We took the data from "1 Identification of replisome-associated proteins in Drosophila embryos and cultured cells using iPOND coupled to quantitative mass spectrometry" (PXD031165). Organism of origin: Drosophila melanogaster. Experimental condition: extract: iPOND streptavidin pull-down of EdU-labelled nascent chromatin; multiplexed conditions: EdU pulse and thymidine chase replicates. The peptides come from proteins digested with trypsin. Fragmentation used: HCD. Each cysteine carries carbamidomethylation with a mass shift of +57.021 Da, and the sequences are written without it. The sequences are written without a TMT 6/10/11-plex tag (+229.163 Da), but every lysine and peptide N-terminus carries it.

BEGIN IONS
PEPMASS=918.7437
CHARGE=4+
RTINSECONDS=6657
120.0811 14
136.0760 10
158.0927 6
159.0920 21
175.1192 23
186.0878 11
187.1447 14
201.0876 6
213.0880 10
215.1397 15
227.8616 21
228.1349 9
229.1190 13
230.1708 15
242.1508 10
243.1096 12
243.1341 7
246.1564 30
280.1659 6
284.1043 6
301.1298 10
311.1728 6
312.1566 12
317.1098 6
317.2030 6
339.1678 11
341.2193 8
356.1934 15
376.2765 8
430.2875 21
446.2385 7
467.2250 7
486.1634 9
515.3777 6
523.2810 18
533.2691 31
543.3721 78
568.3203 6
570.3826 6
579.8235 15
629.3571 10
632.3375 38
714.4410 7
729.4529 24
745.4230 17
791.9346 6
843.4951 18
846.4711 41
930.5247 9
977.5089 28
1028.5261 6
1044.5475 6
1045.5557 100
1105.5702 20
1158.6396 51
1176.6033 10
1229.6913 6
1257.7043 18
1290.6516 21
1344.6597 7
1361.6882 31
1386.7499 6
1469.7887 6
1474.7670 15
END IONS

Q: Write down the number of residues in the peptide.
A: 31 amino acid residues.

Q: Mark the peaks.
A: 175.12 -> y1 +R, 246.16 -> y2 +A, 446.24 -> y4 +AE, 533.27 -> y5 +S, 632.34 -> y6 +V, 745.42 -> y7 +I, 846.47 -> y8 +T, 977.51 -> y9 +M, 1105.57 -> y10 +Q, 1176.60 -> y11 +A, 1290.65 -> y12 +N, 1361.69 -> y13 +A, 1474.77 -> y14 +L, 317.20 -> b1 +S, 430.29 -> b2 +L, 543.37 -> b3 +I, 729.45 -> b4 +W, 843.50 -> b5 +N, 930.52 -> b6 +S, 1045.56 -> b7 +D, 1158.64 -> b8 +L, 1257.70 -> b9 +V, 1386.75 -> b10 +E, 158.09 -> y1-17, 1344.66 -> y13-17, 1028.53 -> b7-17, 1469.79 -> b11-18, 515.38 -> a3, 186.09 -> AN internal, 187.14 -> TL-28 internal, 201.09 -> AE internal, 215.14 -> TL internal, 228.13 -> NL internal, 229.12 -> DL internal, 242.15 -> LQ internal, 243.11 -> QN internal, 243.13 -> LE internal, 301.13 -> WN internal, 317.11 -> NSD internal, 341.22 -> NLL internal, 356.19 -> LQN internal, 159.09 -> W immonium, 230.17 -> intact tag

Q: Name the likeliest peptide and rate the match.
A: SLIWNSDLVETLELQNLLANAQMTIVSAEAR - 0.99